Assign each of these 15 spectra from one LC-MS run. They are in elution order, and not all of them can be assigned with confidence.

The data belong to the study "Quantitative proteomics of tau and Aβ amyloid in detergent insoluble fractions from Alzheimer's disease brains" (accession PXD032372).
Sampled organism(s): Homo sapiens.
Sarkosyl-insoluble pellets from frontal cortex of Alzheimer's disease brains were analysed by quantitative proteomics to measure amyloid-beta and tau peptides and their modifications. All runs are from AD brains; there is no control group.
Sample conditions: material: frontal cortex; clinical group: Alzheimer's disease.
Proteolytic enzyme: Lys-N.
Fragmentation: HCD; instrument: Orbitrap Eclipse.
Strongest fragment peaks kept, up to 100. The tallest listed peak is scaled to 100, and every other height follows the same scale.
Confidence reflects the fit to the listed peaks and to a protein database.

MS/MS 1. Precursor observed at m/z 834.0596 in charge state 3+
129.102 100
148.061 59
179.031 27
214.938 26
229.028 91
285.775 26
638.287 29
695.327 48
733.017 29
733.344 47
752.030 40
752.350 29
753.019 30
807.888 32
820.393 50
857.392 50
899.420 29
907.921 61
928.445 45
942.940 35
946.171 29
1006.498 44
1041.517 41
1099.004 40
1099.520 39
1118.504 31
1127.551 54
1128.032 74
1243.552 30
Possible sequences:
1. KDDVQAAEAEAN[Deamidated]KKDEAPVADGVE [0.85]
2. other [0.15]
Ions assigned: 148.061 [y1]; 753.019 [y22^3]; 807.888 [b15^2]; 857.392 [b8]; 899.420 [b17-17^2]; 907.921 [b17^2]; 928.445 [b9]; 1041.517 [b20^2]; 1099.004 [b21^2]; 1118.504 [b22-18^2]; 1243.552 [b12]

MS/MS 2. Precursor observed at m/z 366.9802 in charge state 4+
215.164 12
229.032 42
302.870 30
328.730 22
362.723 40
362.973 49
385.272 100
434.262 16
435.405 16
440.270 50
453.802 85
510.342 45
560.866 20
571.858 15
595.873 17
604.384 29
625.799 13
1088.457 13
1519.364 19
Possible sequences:
1. KESTLHLVLRLR [0.99]
Ions assigned: 302.870 [y7^3]; 328.730 [y5^2]; 362.723 [p-17^4]; 362.973 [p-17^4 M+1]; 385.272 [y6^2]; 453.802 [y7^2]; 510.342 [y8^2]; 560.866 [y9^2]; 595.873 [y10-17^2]; 604.384 [y10^2]

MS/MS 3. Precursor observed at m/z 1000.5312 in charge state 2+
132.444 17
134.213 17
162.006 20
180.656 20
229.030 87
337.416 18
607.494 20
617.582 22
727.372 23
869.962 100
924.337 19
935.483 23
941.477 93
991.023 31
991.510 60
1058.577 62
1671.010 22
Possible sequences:
1. KAQQRDVDGATLARLDLE at M+1 [0.60]
2. other [0.40]
Ions assigned: 727.372 [b6]; 869.962 [b16^2]; 941.477 [b8]; 991.023 [p-18^2]; 991.510 [p-17^2]; 1058.577 [y10]

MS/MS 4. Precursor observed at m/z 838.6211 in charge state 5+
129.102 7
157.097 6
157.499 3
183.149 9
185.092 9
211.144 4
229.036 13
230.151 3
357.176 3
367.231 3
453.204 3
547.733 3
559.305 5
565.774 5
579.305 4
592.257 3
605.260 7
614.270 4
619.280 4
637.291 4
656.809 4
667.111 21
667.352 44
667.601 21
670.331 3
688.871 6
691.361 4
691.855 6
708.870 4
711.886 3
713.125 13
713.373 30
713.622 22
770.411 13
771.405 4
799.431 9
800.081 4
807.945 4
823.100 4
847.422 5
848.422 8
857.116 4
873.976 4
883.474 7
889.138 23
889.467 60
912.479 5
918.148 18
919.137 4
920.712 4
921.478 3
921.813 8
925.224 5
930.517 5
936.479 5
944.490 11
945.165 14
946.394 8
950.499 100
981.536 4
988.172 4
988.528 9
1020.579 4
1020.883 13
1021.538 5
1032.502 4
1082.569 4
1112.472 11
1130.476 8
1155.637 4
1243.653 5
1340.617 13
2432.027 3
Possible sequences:
1. KTPS[Phospho]PPEEPSPLPSPTASPNHTLAPASPAPARPRSPSQTR [0.80]
2. KT[Phospho]PSPPEEPSPLPSPTASPNHTLAPASPAPARPRSPSQTR [0.05]
3. other [0.15]
Ions assigned, taking the likeliest candidate: 230.151 [b2]; 357.176 [int. SPTA]; 559.305 [y16^3]; 605.260 [b11-18^2]; 614.270 [b11^2]; 770.411 [y22^3]; 799.431 [y23^3]; 823.100 [y24^3]; 848.422 [b8-98]; 873.976 [y17^2]; 889.138 [y26^3]; 889.467 [y26^3 M+1]; 918.148 [y27^3]; 930.517 [y18^2]; 946.394 [b8]; 950.499 [y28^3]; 1032.502 [b10-98]; 1112.472 [b10-18]; 1130.476 [b10]; 1155.637 [y10]; 1340.617 [b12]

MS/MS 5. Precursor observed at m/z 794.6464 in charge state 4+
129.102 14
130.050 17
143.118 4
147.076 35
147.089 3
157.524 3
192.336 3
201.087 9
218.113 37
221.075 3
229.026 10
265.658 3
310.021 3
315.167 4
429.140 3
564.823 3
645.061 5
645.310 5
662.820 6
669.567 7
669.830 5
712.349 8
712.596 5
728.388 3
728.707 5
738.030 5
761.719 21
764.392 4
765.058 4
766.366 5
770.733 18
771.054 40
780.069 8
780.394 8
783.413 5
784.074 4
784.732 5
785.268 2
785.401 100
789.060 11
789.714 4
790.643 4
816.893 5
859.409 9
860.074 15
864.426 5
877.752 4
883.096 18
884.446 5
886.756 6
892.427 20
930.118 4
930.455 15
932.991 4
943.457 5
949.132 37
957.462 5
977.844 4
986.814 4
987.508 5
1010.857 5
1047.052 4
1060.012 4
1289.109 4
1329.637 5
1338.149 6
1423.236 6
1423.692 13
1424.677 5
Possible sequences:
1. KADDLGKGGN[Deamidated]EESTKTGNAGSRLAC[Carbamidomethyl]GVIGIAQ [0.85]
2. other [0.15]
Ions assigned: 130.050 [y1-17]; 147.076 [y1]; 201.087 [y2-17]; 218.113 [y2]; 315.167 [b3]; 728.388 [b7]; 766.366 [b15^2]; 785.401 [b8]; 816.893 [b16^2]; 859.409 [b26^3]; 892.427 [b27^3]; 930.118 [b28^3]; 949.132 [b29^3]; 957.462 [b10]; 986.814 [b30^3]; 1329.637 [b27-17^2]; 1338.149 [b27^2]

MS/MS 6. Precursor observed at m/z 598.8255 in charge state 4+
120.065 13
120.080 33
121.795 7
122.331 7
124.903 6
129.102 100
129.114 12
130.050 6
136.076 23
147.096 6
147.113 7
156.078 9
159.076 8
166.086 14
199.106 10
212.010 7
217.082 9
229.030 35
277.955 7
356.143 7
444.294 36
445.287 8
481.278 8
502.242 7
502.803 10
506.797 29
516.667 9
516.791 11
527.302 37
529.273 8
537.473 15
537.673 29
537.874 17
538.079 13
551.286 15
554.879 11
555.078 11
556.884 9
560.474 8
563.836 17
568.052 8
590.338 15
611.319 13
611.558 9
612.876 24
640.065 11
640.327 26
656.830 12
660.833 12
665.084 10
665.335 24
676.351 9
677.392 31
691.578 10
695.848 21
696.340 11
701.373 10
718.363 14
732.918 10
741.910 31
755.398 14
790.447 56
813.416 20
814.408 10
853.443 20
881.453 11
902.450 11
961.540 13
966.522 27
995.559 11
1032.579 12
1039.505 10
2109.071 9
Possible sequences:
1. KGPAKN[Deamidated]SEPEEVIPSRLDIRVG [0.80]
2. other [0.20]
Ions assigned: 129.114 [R immonium]; 356.143 [int. EPE]; 444.294 [y4]; 506.797 [y9^2]; 527.302 [y14^3]; 612.876 [y11^2]; 677.392 [y12^2]; 732.918 [y13-18^2]; 741.910 [y13^2]; 755.398 [y21^3]; 790.447 [y14^2]; 813.416 [b8]; 995.559 [y9-17]; 1039.505 [b10]

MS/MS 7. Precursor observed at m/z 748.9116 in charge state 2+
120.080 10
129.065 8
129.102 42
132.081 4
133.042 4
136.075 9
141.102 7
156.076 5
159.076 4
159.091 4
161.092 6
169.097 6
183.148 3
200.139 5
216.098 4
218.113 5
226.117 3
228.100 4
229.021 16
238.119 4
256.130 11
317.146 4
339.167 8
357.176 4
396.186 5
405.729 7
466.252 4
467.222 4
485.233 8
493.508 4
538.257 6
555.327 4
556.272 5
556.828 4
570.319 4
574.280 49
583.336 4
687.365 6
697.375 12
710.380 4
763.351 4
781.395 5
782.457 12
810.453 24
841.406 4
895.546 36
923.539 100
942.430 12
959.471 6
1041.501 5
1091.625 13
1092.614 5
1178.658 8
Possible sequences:
1. GRGALQNIIPASTGAA [0.99]
Ions assigned: 129.065 [int. GA]; 141.102 [int. PA-28]; 159.076 [int. AS]; 161.092 [y2]; 169.097 [int. PA]; 218.113 [y3]; 238.119 [int. PAS-18]; 256.130 [int. PAS]; 317.146 [int. ASTG]; 357.176 [int. PAST]; 405.729 [b8^2]; 485.233 [int. PASTGA]; 556.272 [y7-18]; 574.280 [y7]; 583.336 [b6]; 687.365 [y8]; 697.375 [b7]; 782.457 [a8]; 810.453 [b8]; 895.546 [a9]; 923.539 [b9]; 1091.625 [b11]; 1178.658 [b12]

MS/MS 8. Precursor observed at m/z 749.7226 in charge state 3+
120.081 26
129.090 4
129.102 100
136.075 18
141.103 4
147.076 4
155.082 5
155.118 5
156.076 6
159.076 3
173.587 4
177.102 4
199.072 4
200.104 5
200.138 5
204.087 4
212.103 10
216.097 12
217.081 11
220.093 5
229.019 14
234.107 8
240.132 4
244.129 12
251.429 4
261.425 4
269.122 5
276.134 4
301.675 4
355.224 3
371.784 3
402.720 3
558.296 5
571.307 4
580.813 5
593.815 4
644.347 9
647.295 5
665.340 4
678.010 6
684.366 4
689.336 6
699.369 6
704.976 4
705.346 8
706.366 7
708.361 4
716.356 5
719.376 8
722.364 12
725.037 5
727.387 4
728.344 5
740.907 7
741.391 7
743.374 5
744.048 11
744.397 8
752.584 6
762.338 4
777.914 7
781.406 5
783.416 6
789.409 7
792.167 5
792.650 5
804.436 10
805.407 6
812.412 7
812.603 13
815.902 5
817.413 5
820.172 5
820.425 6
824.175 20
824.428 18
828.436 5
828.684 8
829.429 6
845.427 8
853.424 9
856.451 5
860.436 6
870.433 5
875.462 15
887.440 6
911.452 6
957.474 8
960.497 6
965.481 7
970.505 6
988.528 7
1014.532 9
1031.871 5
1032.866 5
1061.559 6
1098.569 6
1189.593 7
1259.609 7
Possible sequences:
1. KTVDNFVALATGEKGFGYKNS at M+1 [0.30]
2. other [0.70]
Ions assigned: 120.081 [F immonium]; 136.075 [Y immonium]; 220.093 [y2]; 402.720 [b7^2]; 558.296 [b5]; 580.813 [b11^2]; 665.340 [b13-17^2]; 705.346 [b6]; 743.374 [p-18^3]; 804.436 [b7]; 875.462 [b8]; 988.528 [b9]

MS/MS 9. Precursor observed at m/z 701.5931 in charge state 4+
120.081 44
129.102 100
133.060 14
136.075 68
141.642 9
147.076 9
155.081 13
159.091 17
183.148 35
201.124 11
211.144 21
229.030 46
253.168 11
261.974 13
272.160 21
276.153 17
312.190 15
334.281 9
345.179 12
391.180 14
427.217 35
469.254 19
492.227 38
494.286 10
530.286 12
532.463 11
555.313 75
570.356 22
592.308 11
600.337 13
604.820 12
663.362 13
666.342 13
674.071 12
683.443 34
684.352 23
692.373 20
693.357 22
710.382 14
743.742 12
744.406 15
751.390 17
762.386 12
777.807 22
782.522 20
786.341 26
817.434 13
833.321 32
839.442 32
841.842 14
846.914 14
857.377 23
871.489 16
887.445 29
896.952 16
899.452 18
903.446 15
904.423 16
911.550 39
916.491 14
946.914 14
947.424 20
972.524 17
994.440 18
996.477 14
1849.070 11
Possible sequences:
1. KTVAGIIVEPIQSEGGDN[Deamidated]HASDDFFR [0.80]
2. other [0.20]
Ions assigned: 120.081 [F immonium]; 272.160 [int. TVA]; 312.190 [b3-17]; 469.254 [y3]; 570.356 [b6]; 683.443 [b7]; 777.807 [y14^2]; 782.522 [b8]; 786.341 [y6]; 833.321 [y15-17^2]; 839.442 [b17-17^2]; 841.842 [y15^2]; 857.377 [y7]; 896.952 [b18-17^2]; 911.550 [b9]; 946.914 [y17^2]; 947.424 [y17^2 M+1]; 994.440 [y8]

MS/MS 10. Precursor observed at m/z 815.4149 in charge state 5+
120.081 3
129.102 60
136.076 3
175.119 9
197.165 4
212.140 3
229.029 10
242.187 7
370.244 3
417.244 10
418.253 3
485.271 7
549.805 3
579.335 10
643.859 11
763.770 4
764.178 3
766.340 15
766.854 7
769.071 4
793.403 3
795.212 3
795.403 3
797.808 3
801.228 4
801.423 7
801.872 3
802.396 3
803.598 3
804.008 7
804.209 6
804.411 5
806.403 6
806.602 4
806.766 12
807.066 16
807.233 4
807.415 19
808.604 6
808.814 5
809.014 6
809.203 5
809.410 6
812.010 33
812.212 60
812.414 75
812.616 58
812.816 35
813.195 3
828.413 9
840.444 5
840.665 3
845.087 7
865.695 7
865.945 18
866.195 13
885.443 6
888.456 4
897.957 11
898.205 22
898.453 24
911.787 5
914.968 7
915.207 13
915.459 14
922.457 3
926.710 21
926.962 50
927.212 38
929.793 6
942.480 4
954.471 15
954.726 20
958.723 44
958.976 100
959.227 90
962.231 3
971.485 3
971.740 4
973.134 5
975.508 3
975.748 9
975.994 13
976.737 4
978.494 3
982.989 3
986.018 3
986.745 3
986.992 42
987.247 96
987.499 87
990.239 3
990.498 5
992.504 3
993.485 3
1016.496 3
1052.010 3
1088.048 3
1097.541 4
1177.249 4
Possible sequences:
1. KLQDETNLRLEAEN[Deamidated]NLAAYRQEADEATLARLDLER [0.55]
2. KLQDETNLRLEAENN[Deamidated]LAAYRQEADEATLARLDLER [0.10]
3. KLQDETN[Deamidated]LRLEAENNLAAYRQEADEATLARLDLER [0.10]
4. other [0.25]
Ions assigned, taking the likeliest candidate: 136.076 [Y immonium]; 175.119 [y1]; 242.187 [b2]; 370.244 [b3]; 417.244 [y3]; 485.271 [b4]; 549.805 [b9^2]; 579.335 [y10^2]; 643.859 [y11^2]; 801.423 [y14^2]; 806.766 [y21^3]; 812.010 [p-17^5]; 812.212 [p-17^5 M+1]; 812.414 [p-17^5 M+2]; 812.616 [p-17^5 M+3]; 828.413 [b14^2]; 845.087 [y22^3]; 885.443 [b15^2]; 911.787 [y24^3]; 929.793 [b24^3]; 942.480 [b8]; 992.504 [y26^3]; 1016.496 [y17-17^2]; 1052.010 [y18-17^2]

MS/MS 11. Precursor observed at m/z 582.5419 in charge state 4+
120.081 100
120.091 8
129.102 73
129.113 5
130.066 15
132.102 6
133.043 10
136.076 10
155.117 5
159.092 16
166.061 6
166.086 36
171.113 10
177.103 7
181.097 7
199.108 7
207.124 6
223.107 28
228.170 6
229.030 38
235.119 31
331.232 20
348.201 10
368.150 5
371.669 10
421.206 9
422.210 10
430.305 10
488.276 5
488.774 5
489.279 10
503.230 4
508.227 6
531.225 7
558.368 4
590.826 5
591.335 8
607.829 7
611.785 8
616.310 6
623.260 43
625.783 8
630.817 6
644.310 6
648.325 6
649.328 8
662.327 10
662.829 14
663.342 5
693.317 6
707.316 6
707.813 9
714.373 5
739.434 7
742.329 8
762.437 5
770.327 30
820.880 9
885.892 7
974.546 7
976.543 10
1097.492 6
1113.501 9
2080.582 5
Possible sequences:
1. PHLC[Carbamidomethyl]DFIETHYLNEQVKAI [0.99]
Ions assigned: 120.081 [F immonium]; 132.102 [y1]; 133.043 [C(cam) immonium]; 136.076 [Y immonium]; 207.124 [a2]; 235.119 [b2]; 331.232 [y3]; 348.201 [b3]; 430.305 [y4]; 508.227 [b4]; 607.829 [y10^2]; 623.260 [b5]; 625.783 [b10^2]; 707.316 [b11^2]; 707.813 [b11^2 M+1]; 742.329 [a6]; 770.327 [b6]; 820.880 [b13^2]; 1113.501 [b9]

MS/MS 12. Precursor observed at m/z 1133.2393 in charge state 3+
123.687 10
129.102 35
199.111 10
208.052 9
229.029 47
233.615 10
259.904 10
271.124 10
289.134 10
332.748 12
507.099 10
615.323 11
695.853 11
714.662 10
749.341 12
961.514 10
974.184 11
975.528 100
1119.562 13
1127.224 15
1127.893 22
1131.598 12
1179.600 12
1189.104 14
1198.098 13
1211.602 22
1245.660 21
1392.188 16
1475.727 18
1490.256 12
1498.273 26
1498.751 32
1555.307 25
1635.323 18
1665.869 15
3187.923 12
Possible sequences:
1. KC[Carbamidomethyl]IGGVIFFHETLYQKDDNGVPFVRTIQD at M+1 [0.90]
Ions assigned: 271.124 [b2-18]; 289.134 [b2]; 615.323 [b6]; 961.514 [b16^2]; 975.528 [y8]; 1119.562 [y19^2]; 1127.224 [p-17^3]; 1131.598 [y10]; 1211.602 [b21^2]; 1245.660 [y11]; 1475.727 [y13]; 1498.273 [y26^2]; 1665.869 [b14]

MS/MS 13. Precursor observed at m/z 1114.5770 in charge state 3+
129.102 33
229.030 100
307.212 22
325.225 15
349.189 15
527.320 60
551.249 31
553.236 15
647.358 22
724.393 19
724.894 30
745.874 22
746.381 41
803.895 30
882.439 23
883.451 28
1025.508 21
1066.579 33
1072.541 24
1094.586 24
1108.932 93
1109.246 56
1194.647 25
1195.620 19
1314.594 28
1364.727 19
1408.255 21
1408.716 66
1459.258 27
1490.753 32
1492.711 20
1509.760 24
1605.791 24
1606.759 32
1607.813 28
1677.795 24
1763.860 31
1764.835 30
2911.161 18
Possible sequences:
1. KPVTTPEEIAQVATISAN[Deamidated]GDKEIGNIISDAMK [0.90]
Ions assigned: 129.102 [y1-18]; 307.212 [b3-18]; 325.225 [b3]; 349.189 [y3]; 527.320 [b5]; 551.249 [y5]; 647.358 [b12^2]; 724.393 [b14-18^2]; 724.894 [b14-17^2]; 745.874 [y14^2]; 882.439 [b8]; 1066.579 [b10]; 1194.647 [b11]; 1364.727 [b13]; 1490.753 [y14]; 1605.791 [y15]; 1763.860 [y17]

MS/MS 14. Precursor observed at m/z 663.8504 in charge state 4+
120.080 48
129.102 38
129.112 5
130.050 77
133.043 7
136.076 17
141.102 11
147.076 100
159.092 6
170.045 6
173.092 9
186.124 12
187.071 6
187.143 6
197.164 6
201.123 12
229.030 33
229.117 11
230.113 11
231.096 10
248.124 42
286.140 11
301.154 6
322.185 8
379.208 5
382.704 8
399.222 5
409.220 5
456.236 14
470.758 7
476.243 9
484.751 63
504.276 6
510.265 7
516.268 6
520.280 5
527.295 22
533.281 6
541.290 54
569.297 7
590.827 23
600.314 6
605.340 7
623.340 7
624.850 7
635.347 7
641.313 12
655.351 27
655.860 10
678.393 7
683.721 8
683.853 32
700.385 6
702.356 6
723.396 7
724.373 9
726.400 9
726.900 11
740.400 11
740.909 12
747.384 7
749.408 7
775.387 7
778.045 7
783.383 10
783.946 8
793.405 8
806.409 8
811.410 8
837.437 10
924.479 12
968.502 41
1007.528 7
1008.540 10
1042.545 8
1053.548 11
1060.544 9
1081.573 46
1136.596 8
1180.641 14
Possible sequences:
1. [Carbamidomethyl]-KVIHDNFGIVEGLMTTVHAITATQ [0.35]
2. KVIH[Carbamidomethyl]DNFGIVEGLMTTVHAITATQ [0.35]
3. KVIHD[Carbamidomethyl]NFGIVEGLMTTVHAITATQ [0.10]
4. K[Carbamidomethyl]VIHDNFGIVEGLMTTVHAITATQ [0.05]
5. other [0.15]
Ions assigned, taking the likeliest candidate: 120.080 [F immonium]; 130.050 [y1-17]; 147.076 [y1]; 173.092 [int. TA]; 186.124 [b1]; 187.071 [int. EG]; 201.123 [int. TV]; 229.117 [int. VE]; 230.113 [y2-18]; 231.096 [y2-17]; 248.124 [y2]; 286.140 [int. VEG]; 301.154 [y3-18]; 322.185 [int. HAI]; 382.704 [b6^2]; 399.222 [int. GIVE]; 409.220 [int. TVHA]; 456.236 [b7^2]; 476.243 [b8-17^2]; 484.751 [b8^2]; 516.268 [y5-17]; 541.290 [b9^2]; 590.827 [b10^2]; 655.351 [b11^2]; 683.853 [b12^2]; 724.373 [y7-17]; 740.400 [b13^2]; 747.384 [b6-17]; 924.479 [y9-17]; 968.502 [b8]; 1042.545 [y10]; 1060.544 [b19^2]; 1081.573 [b9]; 1180.641 [b10]

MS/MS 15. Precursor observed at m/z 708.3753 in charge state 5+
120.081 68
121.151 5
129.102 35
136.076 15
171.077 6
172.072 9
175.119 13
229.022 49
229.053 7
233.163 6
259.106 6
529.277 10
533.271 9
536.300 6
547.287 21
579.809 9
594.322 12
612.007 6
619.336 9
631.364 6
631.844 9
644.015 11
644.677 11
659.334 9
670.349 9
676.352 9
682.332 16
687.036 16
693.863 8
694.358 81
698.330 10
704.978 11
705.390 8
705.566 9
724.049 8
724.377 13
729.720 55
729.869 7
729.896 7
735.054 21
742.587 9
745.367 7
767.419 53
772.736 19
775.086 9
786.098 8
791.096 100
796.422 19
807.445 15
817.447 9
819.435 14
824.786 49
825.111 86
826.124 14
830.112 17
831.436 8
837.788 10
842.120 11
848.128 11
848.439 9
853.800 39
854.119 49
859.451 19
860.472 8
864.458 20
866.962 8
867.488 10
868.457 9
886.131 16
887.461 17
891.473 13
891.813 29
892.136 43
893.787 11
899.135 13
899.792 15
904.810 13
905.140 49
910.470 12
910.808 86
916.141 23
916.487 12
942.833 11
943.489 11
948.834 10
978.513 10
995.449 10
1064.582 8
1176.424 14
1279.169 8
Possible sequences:
1. KM[Oxidation]AVTFIGNSTAIQELFKRISEQFTAMFRR at M+1 [0.90]
Ions assigned: 120.081 [F immonium]; 172.072 [int. GN]; 175.119 [y1]; 259.106 [int. GNS]; 529.277 [b5-18]; 533.271 [b10^2]; 547.287 [b5]; 644.015 [y15^3]; 676.352 [b6-18]; 687.036 [y16^3]; 694.358 [b6]; 729.720 [y17^3]; 767.419 [y18^3]; 791.096 [y19^3]; 807.445 [b7]; 824.786 [y20^3]; 853.800 [y21^3]; 864.458 [b8]; 891.813 [y22^3]; 910.470 [y7-18]; 910.808 [y23^3]; 978.513 [b9]